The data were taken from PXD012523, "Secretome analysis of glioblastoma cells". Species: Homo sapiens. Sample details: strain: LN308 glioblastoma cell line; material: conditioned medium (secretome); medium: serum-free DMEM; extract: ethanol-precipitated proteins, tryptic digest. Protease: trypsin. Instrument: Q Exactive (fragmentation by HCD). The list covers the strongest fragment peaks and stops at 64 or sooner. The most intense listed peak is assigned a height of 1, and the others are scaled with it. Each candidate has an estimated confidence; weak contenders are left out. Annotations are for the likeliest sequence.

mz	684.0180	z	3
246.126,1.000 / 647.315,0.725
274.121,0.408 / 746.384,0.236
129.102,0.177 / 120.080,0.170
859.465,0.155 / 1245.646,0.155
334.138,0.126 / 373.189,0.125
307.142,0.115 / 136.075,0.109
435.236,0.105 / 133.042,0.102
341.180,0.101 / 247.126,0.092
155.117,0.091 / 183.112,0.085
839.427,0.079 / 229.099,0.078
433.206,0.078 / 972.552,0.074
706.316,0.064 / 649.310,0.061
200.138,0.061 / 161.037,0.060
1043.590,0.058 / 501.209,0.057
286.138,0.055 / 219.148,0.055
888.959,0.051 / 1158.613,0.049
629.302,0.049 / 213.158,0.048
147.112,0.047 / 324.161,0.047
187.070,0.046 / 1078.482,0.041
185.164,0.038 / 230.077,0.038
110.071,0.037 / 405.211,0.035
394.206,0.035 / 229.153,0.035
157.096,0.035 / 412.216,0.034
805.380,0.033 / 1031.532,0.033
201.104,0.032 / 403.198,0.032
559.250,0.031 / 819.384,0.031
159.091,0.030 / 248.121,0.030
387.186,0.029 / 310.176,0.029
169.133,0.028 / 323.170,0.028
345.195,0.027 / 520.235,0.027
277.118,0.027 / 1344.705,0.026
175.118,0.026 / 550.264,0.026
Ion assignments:
147.112 y1 +K
307.142 y2 +C(+57.02)
435.236 y3 +K
550.264 y4 +D
647.315 y5 +P
324.161 y5 2+
746.384 y6 +V
859.465 y7 +L
972.552 y8 +L
1043.590 y9 +A
1158.613 y10 +D
1245.646 y11 +S
1344.705 y12 +V
839.427 y15 2+ +GEF
888.959 y16 2+ +V
274.121 b2 +C(+57.02)L
373.189 b3 +V
559.250 b5 +GE
706.316 b6 +F
805.380 b7 +V
1078.482 b10 +SDA
129.102 y1-H2O
629.302 y5-H2O
133.042 a1
246.126 a2
345.195 a3
157.096 internal VG
185.164 internal LV-CO
187.070 internal GE
213.158 internal LV
277.118 internal EF
286.138 internal VGE
334.138 internal GEF
341.180 internal PDK
387.186 internal SDAL
433.206 internal VGEF
501.209 internal PDKC(+57.02)
120.080 imm F
Likeliest peptide: C(+57.02)LVGEFVSDALLVPDKC(+57.02)K
Reliability: very strong
Modifications: carbamidomethylation on C1 and carbamidomethylation on C17; Calculated mass: 2049.0275 Da; Intensity explained: 80%; Backbone bonds with an ion: 15 of 17; Protein's organism: Homo sapiens; Stretches of unproven order: C1-L2, G4-E5